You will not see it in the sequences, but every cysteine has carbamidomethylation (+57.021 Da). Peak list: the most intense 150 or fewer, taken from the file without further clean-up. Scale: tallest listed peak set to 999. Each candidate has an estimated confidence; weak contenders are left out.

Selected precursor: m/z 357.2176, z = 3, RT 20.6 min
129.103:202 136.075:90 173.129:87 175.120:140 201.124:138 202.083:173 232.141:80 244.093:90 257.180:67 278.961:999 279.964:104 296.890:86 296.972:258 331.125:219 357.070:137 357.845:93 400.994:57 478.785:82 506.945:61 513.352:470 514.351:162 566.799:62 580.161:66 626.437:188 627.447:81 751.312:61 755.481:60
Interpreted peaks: {"175.12": "y1", "513.35": "y4", "257.18": "y4^2", "626.44": "y5", "755.48": "y6", "478.79": "y8^2", "201.12": "b2", "173.13": "a2", "331.13": "int(SNE)", "514.35": "y4+i"}
Proposed sequence: ISNELPLKR
Probability: 99%
Competing matches: none found
Elemental formula: C47H84N14O14 | Calculated monoisotopic mass: 1068.6291 Da | Mass error: +1.7 ppm | Explained intensity: 37% | Bonds covered: 6 of 8 | Precursor neutral mass: 1068.631 Da | Cleavage: one end was not made by the enzyme | Residues whose order the peaks leave open: P6-K8

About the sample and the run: Sample details: organism: Plasmodium falciparum; strain: NF54; extract: streptavidin pull-down of biotinylated proteins; method: nanoLC-MS/MS Orbitrap Exploris 480 DDA positive mode. Protein digestion was performed with trypsin. The data were collected using HCD fragmentation.